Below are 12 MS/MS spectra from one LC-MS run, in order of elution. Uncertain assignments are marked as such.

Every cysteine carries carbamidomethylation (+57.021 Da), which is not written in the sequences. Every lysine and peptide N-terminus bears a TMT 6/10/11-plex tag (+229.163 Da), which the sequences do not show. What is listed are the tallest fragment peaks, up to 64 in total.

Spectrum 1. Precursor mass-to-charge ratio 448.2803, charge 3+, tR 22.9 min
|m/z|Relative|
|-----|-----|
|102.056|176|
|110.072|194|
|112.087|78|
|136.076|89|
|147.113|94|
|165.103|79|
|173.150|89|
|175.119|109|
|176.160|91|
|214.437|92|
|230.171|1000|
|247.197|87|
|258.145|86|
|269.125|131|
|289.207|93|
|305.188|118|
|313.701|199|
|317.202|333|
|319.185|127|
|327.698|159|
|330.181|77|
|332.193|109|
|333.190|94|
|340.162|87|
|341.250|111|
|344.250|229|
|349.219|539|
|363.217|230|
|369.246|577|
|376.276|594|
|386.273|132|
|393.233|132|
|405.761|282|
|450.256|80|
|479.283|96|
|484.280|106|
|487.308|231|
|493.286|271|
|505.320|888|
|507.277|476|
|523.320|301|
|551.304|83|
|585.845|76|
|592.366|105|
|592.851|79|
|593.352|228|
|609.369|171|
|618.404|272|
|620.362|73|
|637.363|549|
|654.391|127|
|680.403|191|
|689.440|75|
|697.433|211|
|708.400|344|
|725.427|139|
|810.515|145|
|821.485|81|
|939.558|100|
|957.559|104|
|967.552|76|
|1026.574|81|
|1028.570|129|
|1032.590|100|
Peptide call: RPGNALEK
Conf.: near certain, 98%
Elemental formula: C53[13C]8H105N15[15N]2O16 | Error: +4.2 ppm
Peaks accounted for: 376.28 (y_1); 505.32 (y_2); 618.40 (y_3); 689.44 (y_4); 957.56 (y_7); 479.28 (y_7 2+); 386.27 (b_1); 654.39 (b_4); 327.70 (b_4 2+); 725.43 (b_5); 363.22 (b_5 2+); 967.55 (b_7); 484.28 (b_7 2+); 487.31 (y_2-H2O); 523.32 (b_3-NH3); 637.36 (b_4-NH3); 319.19 (b_4-NH3 2+); 708.40 (b_5-NH3); 821.49 (b_6-NH3); 697.43 (a_5); 939.56 (a_7); 269.13 (internal PGN); 340.16 (internal PGNA); 102.06 (immonium E); 112.09 (immonium R-NH3); 230.17 (intact tag)

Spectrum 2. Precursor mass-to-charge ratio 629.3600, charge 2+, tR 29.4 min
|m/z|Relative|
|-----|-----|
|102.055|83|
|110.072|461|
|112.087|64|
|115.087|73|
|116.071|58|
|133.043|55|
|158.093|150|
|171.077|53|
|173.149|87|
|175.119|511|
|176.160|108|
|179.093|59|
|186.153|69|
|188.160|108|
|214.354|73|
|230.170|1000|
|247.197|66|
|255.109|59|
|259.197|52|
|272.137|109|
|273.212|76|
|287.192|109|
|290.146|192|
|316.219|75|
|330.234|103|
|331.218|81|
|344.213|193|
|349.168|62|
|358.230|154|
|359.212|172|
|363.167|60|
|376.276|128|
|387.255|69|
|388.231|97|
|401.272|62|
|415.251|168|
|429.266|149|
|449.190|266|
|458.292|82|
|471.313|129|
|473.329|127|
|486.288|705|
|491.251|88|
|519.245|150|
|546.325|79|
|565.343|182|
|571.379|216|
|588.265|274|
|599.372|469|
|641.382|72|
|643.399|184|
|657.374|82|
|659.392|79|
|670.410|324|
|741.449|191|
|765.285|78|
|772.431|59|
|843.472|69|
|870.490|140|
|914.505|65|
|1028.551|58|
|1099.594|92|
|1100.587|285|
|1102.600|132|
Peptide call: NAALAAEVNR
Conf.: near certain, 99%
Elemental formula: C50[13C]4H93N16[15N]O17 | Error: +1.2 ppm
Peaks accounted for: 175.12 (y_1); 388.23 (y_3); 772.43 (y_7); 843.47 (y_8); 914.51 (y_9); 344.21 (b_1); 415.25 (b_2); 486.29 (b_3); 599.37 (b_4); 670.41 (b_5); 741.45 (b_6); 870.49 (b_7); 158.09 (y_1-NH3); 272.14 (y_2-NH3); 316.22 (a_1); 387.26 (a_2); 458.29 (a_3); 571.38 (a_4); 102.06 (immonium E); 112.09 (immonium R-NH3); 230.17 (intact tag)

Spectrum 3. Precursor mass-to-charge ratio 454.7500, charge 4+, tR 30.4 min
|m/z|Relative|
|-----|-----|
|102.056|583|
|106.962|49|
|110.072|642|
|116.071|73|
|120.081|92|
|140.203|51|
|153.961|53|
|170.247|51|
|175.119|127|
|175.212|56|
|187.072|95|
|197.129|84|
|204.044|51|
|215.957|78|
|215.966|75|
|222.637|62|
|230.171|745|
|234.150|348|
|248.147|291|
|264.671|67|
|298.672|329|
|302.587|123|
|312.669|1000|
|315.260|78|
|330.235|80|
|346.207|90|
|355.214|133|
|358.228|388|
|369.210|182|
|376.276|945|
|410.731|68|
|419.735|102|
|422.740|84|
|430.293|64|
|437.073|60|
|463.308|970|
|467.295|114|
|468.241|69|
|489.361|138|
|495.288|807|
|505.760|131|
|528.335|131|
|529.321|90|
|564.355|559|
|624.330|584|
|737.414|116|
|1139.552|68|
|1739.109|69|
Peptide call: QHEITDGEITSK
Conf.: very likely, 90%
Elemental formula: C72[13C]8H132N18[15N]2O27 | Error: -3.9 ppm
Peaks accounted for: 376.28 (y_1); 463.31 (y_2); 564.36 (y_3); 358.23 (b_1); 495.29 (b_2); 248.15 (b_2 2+); 624.33 (b_3); 312.67 (b_3 2+); 737.41 (b_4); 369.21 (b_4 2+); 419.74 (b_5 2+); 505.76 (b_7 2+); 1139.55 (b_8); 410.73 (b_5-H2O 2+); 468.24 (b_6-H2O 2+); 330.24 (a_1); 467.30 (a_2); 187.07 (internal GE); 102.06 (immonium E); 110.07 (immonium H); 230.17 (intact tag)

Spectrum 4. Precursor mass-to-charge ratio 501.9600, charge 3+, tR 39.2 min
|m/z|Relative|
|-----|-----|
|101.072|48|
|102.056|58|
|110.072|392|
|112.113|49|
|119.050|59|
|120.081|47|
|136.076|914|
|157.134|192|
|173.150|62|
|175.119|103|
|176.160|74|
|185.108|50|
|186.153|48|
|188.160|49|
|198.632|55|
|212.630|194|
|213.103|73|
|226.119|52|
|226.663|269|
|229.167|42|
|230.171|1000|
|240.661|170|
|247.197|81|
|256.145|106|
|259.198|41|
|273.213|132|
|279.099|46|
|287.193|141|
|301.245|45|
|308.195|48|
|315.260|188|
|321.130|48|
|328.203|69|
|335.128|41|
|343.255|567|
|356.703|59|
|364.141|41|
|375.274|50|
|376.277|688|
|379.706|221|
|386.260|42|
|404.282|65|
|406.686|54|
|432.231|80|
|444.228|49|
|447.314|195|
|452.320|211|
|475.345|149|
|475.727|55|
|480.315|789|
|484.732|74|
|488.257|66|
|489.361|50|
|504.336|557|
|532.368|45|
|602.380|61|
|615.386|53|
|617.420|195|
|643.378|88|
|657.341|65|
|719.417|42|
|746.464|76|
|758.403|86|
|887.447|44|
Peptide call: LHYN(+0.98)ELGAK
Conf.: near certain, 99%
Elemental formula: C63[13C]8H112N14[15N]2O19 | Error: +5.5 ppm
Peaks accounted for: 376.28 (y_1); 447.31 (y_2); 504.34 (y_3); 617.42 (y_4); 746.46 (y_5); 343.26 (b_1); 480.32 (b_2); 240.66 (b_2 2+); 643.38 (b_3); 758.40 (b_4); 379.71 (b_4 2+); 887.45 (b_5); 444.23 (b_5 2+); 315.26 (a_1); 452.32 (a_2); 615.39 (a_3); 279.10 (internal YN(+0.98)); 102.06 (immonium E); 110.07 (immonium H); 136.08 (immonium Y); 230.17 (intact tag)

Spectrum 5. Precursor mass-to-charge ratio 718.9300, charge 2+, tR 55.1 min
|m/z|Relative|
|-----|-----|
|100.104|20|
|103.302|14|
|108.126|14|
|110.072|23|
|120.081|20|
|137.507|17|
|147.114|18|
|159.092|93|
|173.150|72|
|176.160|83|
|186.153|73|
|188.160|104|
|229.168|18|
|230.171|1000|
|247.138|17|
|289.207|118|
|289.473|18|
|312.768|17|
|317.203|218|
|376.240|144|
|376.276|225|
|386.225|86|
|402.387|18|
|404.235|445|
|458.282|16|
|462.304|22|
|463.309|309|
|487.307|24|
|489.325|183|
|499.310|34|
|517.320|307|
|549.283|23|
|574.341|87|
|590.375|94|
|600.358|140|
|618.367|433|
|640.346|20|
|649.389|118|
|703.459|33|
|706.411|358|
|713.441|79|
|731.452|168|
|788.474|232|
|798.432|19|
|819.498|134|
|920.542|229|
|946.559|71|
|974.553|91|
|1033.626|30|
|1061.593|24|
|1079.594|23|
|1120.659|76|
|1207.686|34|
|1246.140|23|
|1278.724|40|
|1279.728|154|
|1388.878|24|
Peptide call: SSITLGWSK
Conf.: near certain, 99%
Elemental formula: C60[13C]8H111N13[15N]2O18 | Error: +1.0 ppm
Peaks accounted for: 376.28 (y_1); 463.31 (y_2); 649.39 (y_3); 706.41 (y_4); 819.50 (y_5); 920.54 (y_6); 1033.63 (y_7); 1120.66 (y_8); 317.20 (b_1); 404.24 (b_2); 517.32 (b_3); 618.37 (b_4); 731.45 (b_5); 788.47 (b_6); 974.55 (b_7); 1061.59 (b_8); 386.23 (b_2-H2O); 499.31 (b_3-H2O); 600.36 (b_4-H2O); 713.44 (b_5-H2O); 289.21 (a_1); 376.24 (a_2); 489.33 (a_3); 590.38 (a_4); 703.46 (a_5); 946.56 (a_7); 159.09 (immonium W); 230.17 (intact tag)

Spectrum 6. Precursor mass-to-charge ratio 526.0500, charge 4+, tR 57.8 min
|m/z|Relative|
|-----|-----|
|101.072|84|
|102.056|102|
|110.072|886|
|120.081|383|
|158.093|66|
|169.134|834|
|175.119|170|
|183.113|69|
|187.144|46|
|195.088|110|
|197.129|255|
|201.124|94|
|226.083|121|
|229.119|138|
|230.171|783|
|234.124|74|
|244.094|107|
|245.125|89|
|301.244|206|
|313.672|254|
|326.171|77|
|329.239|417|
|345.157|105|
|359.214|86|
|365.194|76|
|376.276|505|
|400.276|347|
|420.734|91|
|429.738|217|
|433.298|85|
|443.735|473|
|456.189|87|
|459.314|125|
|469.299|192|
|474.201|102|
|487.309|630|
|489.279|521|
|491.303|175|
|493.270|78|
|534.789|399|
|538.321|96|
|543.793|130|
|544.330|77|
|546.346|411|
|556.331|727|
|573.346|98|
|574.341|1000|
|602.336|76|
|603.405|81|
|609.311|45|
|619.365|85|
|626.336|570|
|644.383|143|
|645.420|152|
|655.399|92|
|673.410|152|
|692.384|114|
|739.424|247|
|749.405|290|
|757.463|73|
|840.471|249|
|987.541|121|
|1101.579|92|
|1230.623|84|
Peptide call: VASSVPVENFTIHGGLSR as its M+2 isotope
Conf.: very likely, 90%
Elemental formula: C90[13C]4H152N25[15N]O28
Peaks accounted for: 175.12 (y_1); 489.28 (y_5); 626.34 (y_6); 313.67 (y_6 2+); 739.42 (y_7); 840.47 (y_8); 987.54 (y_9); 1101.58 (y_10); 1230.62 (y_11); 329.24 (b_1); 400.28 (b_2); 487.31 (b_3); 574.34 (b_4); 673.41 (b_5); 158.09 (y_1-NH3); 245.13 (y_2-NH3); 609.31 (y_6-NH3); 469.30 (b_3-H2O); 556.33 (b_4-H2O); 655.40 (b_5-H2O); 301.24 (a_1); 459.31 (a_3); 546.35 (a_4); 169.13 (internal VP-CO); 183.11 (internal LS-H2O); 195.09 (internal HG); 197.13 (internal VP); 201.12 (internal LS); 226.08 (internal EN-H2O); 229.12 (internal VE); 244.09 (internal EN); 326.17 (internal PVE); 365.19 (internal IHGG); 102.06 (immonium E); 110.07 (immonium H); 120.08 (immonium F); 230.17 (intact tag)

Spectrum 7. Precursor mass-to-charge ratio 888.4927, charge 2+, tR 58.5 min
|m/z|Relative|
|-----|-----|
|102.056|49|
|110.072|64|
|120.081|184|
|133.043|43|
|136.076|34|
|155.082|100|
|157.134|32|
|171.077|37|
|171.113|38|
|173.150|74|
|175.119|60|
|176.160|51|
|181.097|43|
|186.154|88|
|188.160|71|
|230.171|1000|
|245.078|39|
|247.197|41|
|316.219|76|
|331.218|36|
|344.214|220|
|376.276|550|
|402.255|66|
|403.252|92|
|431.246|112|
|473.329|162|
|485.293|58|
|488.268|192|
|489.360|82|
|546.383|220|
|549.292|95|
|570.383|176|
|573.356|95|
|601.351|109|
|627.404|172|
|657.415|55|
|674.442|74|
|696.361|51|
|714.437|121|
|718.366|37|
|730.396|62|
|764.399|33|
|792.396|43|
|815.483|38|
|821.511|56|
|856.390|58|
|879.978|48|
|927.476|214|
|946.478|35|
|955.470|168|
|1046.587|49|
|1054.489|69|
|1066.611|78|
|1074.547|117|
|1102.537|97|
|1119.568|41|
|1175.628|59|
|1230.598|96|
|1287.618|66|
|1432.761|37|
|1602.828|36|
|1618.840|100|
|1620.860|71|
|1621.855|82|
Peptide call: NSGIEN(-17.03)GAFQGLK
Conf.: likely, 70%
Peaks accounted for: 376.28 (y_1); 489.36 (y_2); 546.38 (y_3); 674.44 (y_4); 821.51 (y_5); 1046.59 (y_8); 1175.63 (y_9); 1432.76 (y_12); 344.21 (b_1); 431.25 (b_2); 488.27 (b_3); 601.35 (b_4); 730.40 (b_5); 955.47 (b_8); 1102.54 (b_9); 1230.60 (b_10); 1287.62 (b_11); 657.42 (y_4-NH3); 316.22 (a_1); 403.25 (a_2); 573.36 (a_4); 927.48 (a_8); 1074.55 (a_9); 879.98 (p-NH3 2+); 171.11 (internal GI); 102.06 (immonium E); 120.08 (immonium F); 230.17 (intact tag)

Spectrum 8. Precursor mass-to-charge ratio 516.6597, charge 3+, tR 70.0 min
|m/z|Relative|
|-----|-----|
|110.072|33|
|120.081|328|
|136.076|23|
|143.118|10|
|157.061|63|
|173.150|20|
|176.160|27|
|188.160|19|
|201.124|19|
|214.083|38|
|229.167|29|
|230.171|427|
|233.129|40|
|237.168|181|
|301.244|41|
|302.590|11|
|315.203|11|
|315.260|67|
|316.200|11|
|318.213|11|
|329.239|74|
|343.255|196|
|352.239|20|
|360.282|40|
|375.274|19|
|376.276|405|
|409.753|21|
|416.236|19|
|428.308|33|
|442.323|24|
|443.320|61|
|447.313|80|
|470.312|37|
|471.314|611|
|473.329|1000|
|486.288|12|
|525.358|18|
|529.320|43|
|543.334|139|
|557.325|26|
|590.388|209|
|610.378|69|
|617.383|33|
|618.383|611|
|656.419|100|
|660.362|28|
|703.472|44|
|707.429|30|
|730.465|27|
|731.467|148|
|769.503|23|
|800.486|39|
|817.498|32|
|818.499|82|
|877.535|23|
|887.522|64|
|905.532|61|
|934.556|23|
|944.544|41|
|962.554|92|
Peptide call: LQFISSGLPK
Conf.: near certain, 99%
Elemental formula: C67[13C]8H124N14[15N]2O18 | Error: +5.4 ppm
Peaks accounted for: 376.28 (y_1); 473.33 (y_2); 237.17 (y_2 2+); 730.47 (y_5); 817.50 (y_6); 343.26 (b_1); 471.31 (b_2); 618.38 (b_3); 731.47 (b_4); 818.50 (b_5); 905.53 (b_6); 962.55 (b_7); 800.49 (b_5-H2O); 887.52 (b_6-H2O); 944.54 (b_7-H2O); 315.26 (a_1); 443.32 (a_2); 590.39 (a_3); 703.47 (a_4); 877.54 (a_6); 934.56 (a_7); 201.12 (internal IS); 120.08 (immonium F); 230.17 (intact tag)

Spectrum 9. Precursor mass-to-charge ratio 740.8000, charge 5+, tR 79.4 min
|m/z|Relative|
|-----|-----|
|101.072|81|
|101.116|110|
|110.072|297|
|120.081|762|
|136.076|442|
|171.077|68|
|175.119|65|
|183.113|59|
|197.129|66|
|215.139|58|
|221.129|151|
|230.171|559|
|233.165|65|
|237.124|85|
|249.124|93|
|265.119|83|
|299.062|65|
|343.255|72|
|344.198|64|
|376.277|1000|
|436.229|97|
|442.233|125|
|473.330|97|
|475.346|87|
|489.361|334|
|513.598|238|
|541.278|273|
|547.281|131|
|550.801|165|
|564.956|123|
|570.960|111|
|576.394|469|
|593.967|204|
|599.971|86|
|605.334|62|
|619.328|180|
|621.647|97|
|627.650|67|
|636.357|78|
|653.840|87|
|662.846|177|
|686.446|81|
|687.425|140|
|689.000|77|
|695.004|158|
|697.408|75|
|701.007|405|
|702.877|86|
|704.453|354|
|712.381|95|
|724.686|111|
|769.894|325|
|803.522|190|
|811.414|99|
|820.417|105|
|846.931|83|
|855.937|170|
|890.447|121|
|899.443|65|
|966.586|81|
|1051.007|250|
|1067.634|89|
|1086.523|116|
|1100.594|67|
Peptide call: SRQELEQHSVDTASTSDAVTFITYVQSLK as its M+1 isotope
Conf.: very likely, 90%
Elemental formula: C155[13C]8H262N40[15N]2O55
Peaks accounted for: 376.28 (y_1); 489.36 (y_2); 576.39 (y_3); 704.45 (y_4); 803.52 (y_5); 966.59 (y_6); 1067.63 (y_7); 1100.59 (b_7); 550.80 (b_7 2+); 619.33 (b_8 2+); 662.85 (b_9 2+); 442.23 (b_9 3+); 712.38 (b_10 2+); 769.89 (b_11 2+); 513.60 (b_11 3+); 820.42 (b_12 2+); 547.28 (b_12 3+); 855.94 (b_13 2+); 570.96 (b_13 3+); 599.97 (b_14 3+); 1051.01 (b_17 2+); 701.01 (b_17 3+); 1086.52 (b_18 2+); 724.69 (b_18 3+); 686.45 (y_4-H2O); 687.43 (y_4-NH3); 653.84 (b_9-H2O 2+); 811.41 (b_12-H2O 2+); 846.93 (b_13-H2O 2+); 890.45 (b_14-H2O 2+); 197.13 (internal IT-H2O); 215.14 (internal IT); 221.13 (internal TF-CO); 237.12 (internal TY-CO); 249.12 (internal TF); 265.12 (internal TY); 101.07 (immonium Q); 110.07 (immonium H); 120.08 (immonium F); 136.08 (immonium Y); 230.17 (intact tag)

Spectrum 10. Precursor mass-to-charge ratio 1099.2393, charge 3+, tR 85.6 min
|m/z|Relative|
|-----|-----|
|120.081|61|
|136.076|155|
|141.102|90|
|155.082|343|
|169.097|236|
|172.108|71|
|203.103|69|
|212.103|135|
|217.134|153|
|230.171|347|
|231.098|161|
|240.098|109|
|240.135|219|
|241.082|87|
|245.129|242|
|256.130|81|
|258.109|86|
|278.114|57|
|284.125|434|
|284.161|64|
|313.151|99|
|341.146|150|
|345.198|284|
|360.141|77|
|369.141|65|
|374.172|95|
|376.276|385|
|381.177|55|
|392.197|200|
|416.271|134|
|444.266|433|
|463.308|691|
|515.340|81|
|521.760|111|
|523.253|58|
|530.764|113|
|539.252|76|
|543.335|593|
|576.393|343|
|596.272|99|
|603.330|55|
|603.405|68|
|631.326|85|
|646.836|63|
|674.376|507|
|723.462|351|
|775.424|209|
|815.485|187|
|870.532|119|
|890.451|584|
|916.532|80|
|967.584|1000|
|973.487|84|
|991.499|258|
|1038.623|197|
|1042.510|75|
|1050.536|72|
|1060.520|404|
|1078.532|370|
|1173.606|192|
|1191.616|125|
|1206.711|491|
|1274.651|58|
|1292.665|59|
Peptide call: DVVMTDTSITEEQAGPGEPAAPFFISK
Conf.: near certain, 99%
Elemental formula: C141[13C]8H233N31[15N]2O48S | Error: +6.8 ppm
Peaks accounted for: 376.28 (y_1); 463.31 (y_2); 576.39 (y_3); 723.46 (y_4); 870.53 (y_5); 967.58 (y_6); 1038.62 (y_7); 1206.71 (y_9); 345.20 (b_1); 444.27 (b_2); 543.34 (b_3); 674.38 (b_4); 775.42 (b_5); 890.45 (b_6); 991.50 (b_7); 1078.53 (b_8); 1191.62 (b_9); 1292.67 (b_10); 973.49 (b_7-H2O); 1060.52 (b_8-H2O); 1173.61 (b_9-H2O); 1274.65 (b_10-H2O); 416.27 (a_2); 515.34 (a_3); 1050.54 (a_8); 141.10 (internal PA-CO); 155.08 (internal GP); 169.10 (internal PA); 203.10 (internal TE-CO); 212.10 (internal GPG); 217.13 (internal PF-CO); 231.10 (internal TE); 240.10 (internal EQ-H2O); 240.14 (internal PAA); 245.13 (internal PF); 258.11 (internal EQ); 284.13 (internal PGE); 341.15 (internal GPGE); 360.14 (internal TEE); 381.18 (internal PGEP); 392.20 (internal PFF); 523.25 (internal PGEPAA); 631.33 (internal PAAPFF); 120.08 (immonium F); 230.17 (intact tag)

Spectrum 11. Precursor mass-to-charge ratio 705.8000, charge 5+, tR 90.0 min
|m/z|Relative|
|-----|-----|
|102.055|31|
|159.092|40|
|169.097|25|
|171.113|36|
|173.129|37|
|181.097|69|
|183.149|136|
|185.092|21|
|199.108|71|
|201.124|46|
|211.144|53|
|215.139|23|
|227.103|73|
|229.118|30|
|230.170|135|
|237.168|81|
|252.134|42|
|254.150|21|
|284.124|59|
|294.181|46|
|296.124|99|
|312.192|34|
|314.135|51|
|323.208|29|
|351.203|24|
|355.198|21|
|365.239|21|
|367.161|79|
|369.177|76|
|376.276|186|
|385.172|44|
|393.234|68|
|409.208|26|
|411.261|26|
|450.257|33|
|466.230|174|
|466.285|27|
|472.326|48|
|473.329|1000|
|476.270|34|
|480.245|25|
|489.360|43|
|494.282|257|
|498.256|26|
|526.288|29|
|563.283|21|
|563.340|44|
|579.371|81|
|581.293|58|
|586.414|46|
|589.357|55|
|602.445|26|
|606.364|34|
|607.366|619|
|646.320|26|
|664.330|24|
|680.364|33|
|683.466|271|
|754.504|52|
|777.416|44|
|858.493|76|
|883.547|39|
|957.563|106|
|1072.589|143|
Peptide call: YTLPPGVDPTLVSSSLSPEGTLTVEAPLPK as its M+1 isotope
Conf.: very likely, 90%
Elemental formula: C155[13C]8H265N33[15N]2O50
Peaks accounted for: 376.28 (y_1); 473.33 (y_2); 237.17 (y_2 2+); 586.41 (y_3); 683.47 (y_4); 754.50 (y_5); 883.55 (y_6); 393.23 (b_1); 494.28 (b_2); 607.37 (b_3); 858.49 (b_6); 957.56 (b_7); 1072.59 (b_8); 476.27 (b_2-H2O); 589.36 (b_3-H2O); 365.24 (a_1); 466.29 (a_2); 579.37 (a_3); 169.10 (internal AP); 171.11 (internal PT-CO); 173.13 (internal SL-CO); 181.10 (internal PT-H2O); 183.15 (internal LP-CO); 185.09 (internal SP); 199.11 (internal PT); 201.12 (internal SL); 211.14 (internal LP); 215.14 (internal TL); 227.10 (internal PE); 229.12 (internal VE); 252.13 (internal PPG); 254.15 (internal PGV); 284.12 (internal PEG); 294.18 (internal TLP-H2O); 296.12 (internal DPT-H2O); 312.19 (internal TLP); 314.14 (internal DPT); 351.20 (internal PPGV); 369.18 (internal PGVD); 385.17 (internal PEGT); 411.26 (internal PTLV); 466.23 (internal PPGVD); 498.26 (internal PEGTL); 563.28 (internal PPGVDP); 102.06 (immonium E); 230.17 (intact tag)

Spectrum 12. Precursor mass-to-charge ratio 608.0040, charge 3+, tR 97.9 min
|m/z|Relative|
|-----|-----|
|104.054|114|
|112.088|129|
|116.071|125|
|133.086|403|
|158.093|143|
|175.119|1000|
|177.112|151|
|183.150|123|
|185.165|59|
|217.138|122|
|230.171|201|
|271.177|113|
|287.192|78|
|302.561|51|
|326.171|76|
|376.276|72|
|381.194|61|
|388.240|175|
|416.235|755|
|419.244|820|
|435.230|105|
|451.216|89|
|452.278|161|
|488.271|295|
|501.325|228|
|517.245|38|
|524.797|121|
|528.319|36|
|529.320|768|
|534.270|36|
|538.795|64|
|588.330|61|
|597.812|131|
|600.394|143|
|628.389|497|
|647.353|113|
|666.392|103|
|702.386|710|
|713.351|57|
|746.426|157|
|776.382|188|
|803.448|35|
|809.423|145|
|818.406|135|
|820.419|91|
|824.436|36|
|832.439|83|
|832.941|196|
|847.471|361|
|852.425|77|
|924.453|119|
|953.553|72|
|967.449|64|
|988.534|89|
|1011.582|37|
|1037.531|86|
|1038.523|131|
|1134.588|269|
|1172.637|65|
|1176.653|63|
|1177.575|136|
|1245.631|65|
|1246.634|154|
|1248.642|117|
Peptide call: GELVPLDTVLDMLR + a sodium ion in place of a proton (+21.982 Da) (site open)
Conf.: very likely, 90%
Peaks accounted for: 175.12 (y_1); 419.24 (y_3); 534.27 (y_4); 647.35 (y_5); 746.43 (y_6); 847.47 (y_7); 597.81 (y_10 2+); 287.19 (b_1); 416.24 (b_2); 529.32 (b_3); 628.39 (b_4); 158.09 (y_1-NH3); 271.18 (y_2-NH3); 517.25 (y_4-NH3); 967.45 (y_8-NH3); 388.24 (a_2); 501.33 (a_3); 600.39 (a_4); 451.22 (internal LD(+21.98)TV); 104.05 (immonium M); 112.09 (immonium R-NH3); 230.17 (intact tag)

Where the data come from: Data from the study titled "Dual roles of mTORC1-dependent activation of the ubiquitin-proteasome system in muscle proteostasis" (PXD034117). Organism of origin: Mus musculus. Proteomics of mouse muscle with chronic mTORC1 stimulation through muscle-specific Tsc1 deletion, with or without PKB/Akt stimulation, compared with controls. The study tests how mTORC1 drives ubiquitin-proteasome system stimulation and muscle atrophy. The protein sample was treated with trypsin for digestion. Measured on Q Exactive HF.